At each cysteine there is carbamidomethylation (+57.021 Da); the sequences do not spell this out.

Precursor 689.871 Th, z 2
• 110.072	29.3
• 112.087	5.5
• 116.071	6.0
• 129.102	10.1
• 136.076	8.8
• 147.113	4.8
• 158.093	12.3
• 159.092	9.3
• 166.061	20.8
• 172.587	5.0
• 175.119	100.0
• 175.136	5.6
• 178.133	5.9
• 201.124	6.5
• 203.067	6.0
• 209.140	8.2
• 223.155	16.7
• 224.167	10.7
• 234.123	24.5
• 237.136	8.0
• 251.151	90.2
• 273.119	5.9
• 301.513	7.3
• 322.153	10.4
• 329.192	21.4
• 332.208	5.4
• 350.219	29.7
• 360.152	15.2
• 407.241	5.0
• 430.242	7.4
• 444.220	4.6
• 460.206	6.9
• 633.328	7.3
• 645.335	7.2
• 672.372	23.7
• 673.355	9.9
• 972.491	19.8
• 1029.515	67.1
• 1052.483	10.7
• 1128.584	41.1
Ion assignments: 110.07 -> imm(H), 112.09 -> imm(R-NH3), 158.09 -> y1-NH3, 175.12 -> y1, 201.12 -> VT internal, 209.14 -> HV-CO internal, 223.16 -> a2, 237.14 -> HV internal, 251.15 -> b2, 332.21 -> b3-H2O, 350.22 -> b3, 407.24 -> b4, 430.24 -> y4, 633.33 -> y12++, 645.34 -> y6, 972.49 -> y9, 1029.52 -> y10, 1128.58 -> y11
Assignment: LHVGPMVTNPGTR 0.99
Modifications: none
Elemental formula: C59H99N19O17S
Share of listed intensity explained: 67%
Cleavages seen: 7 of 12
Order not fixed by the main ion series: P5-V7, T8-N9, P10-T12

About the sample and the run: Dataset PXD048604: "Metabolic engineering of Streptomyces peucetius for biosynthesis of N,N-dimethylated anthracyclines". Organism(s): Streptomyces peucetius subsp. caesius. The digest was prepared with trypsin. Spectra were acquired by HCD fragmentation; the instrument was Q Exactive HF.